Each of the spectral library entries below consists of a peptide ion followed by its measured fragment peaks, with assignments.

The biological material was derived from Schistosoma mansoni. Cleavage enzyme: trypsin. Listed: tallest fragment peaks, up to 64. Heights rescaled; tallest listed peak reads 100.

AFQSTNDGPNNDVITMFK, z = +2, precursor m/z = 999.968
(147.11 29)[y1] (170.62 9) (174.76 10) (191.12 48)[a2]
(203.72 7) (216.10 12)[QS internal] (219.11 19)[b2] (228.13 8)
(238.30 6) (248.70 9) (257.81 7) (274.16 8)
(276.14 12)[FQ internal] (288.35 10) (294.18 52)[y2] (298.29 8)
(347.17 17)[b3] (356.00 9) (366.73 10) (381.06 7)
(393.21 9) (393.24 11) (425.22 18)[y3] (436.88 8)
(467.81 8) (526.27 52)[y4] (528.65 9) (571.84 9)
(639.35 27)[y5] (701.84 14) (722.20 10) (739.42 13)
(922.75 13) (1169.66 86) (1178.58 37)[y10] (1235.61 74)[y11]
(1469.43 20) (1469.63 19) (1572.92 100)
Chance of being right: 99%

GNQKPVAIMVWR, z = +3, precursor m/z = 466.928
(99.78 3) (101.07 16)[immonium Q] (104.05 15)[immonium M] (110.07 29)
(111.06 2) (112.64 3) (115.09 5) (120.08 18)
(127.05 8) (128.16 3) (129.07 8) (129.10 32)
(130.09 4) (136.08 20) (143.12 10)[VA-CO internal] (147.11 4)
(155.04 3)[b2-NH3] (157.06 6) (157.13 5) (158.09 7)[y1-NH3]
(169.13 11)[PV-CO internal] (171.11 4)[VA internal] (172.07 8)[b2] (175.12 33)[y1]
(185.17 5) (197.13 4)[PV internal] (199.18 3) (199.26 4)
(203.12 3) (217.14 5) (239.15 4) (240.13 5)
(244.17 3) (248.16 3) (249.10 3) (251.10 7)
(251.15 9) (257.16 3)[QK internal] (268.17 11)[PVA internal] (286.16 3)[VW internal]
(288.20 38) (317.18 10) (340.80 2) (344.17 11)[y2-NH3]
(361.20 17)[y2] (379.21 2) (394.17 4) (396.26 6)[KPVA internal]
(402.82 3) (403.01 3) (460.27 47)[y3] (591.31 100)[y4]
(628.38 4) (649.35 4) (678.36 5)[b7-NH3] (695.38 23)[b7]
(704.39 20)[y5] (741.46 6) (775.43 9)[y6] (808.47 5)[b8]
(940.44 4) (971.55 6)[y8] (1088.45 4) (1308.87 5)
Chance of being right: 99%

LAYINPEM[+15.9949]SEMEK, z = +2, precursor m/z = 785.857
(110.07 12) (112.64 3) (129.10 9)[y1-H2O] (130.09 3)[y1-NH3]
(136.08 100)[immonium Y] (147.11 7)[y1] (155.12 3) (157.13 7)[a2]
(175.12 8) (183.11 9) (185.13 20)[b2] (200.14 30)
(211.11 4) (228.13 19) (249.16 28) (258.15 3)[y2-H2O]
(277.16 9) (294.18 8) (303.17 11) (340.15 3)
(348.19 32)[b3] (357.18 8) (374.14 4)[PEM[+15.9949] internal] (376.19 3)
(391.20 3)[YIN internal] (399.00 3) (399.05 7) (399.08 3)
(407.20 3)[y3] (439.21 4) (461.28 3)[b4] (462.23 3)[AYIN internal]
(474.23 9) (539.21 7) (553.26 4) (590.22 4)[PEM[+15.9949]SE internal]
(620.22 3) (623.27 5)[y5] (654.31 13) (664.92 3)
(706.31 7)[y6-CH4SO] (721.26 4)[PEM[+15.9949]SEM internal] (770.30 13)[y6] (826.36 5)
(850.29 4) (890.42 4) (913.39 27) (932.40 65)[y8-CH4SO]
(955.44 3) (996.40 59)[y8] (1012.46 11) (1019.47 8)
(1029.43 3) (1046.45 39)[y9-CH4SO] (1110.44 30)[y9] (1132.55 12)
(1136.06 3) (1159.53 5)[y10-CH4SO] (1214.52 14) (1223.53 6)[y10]
(1343.54 3) (1595.80 4) (1596.19 23) (1596.40 4)
Chance of being right: 99%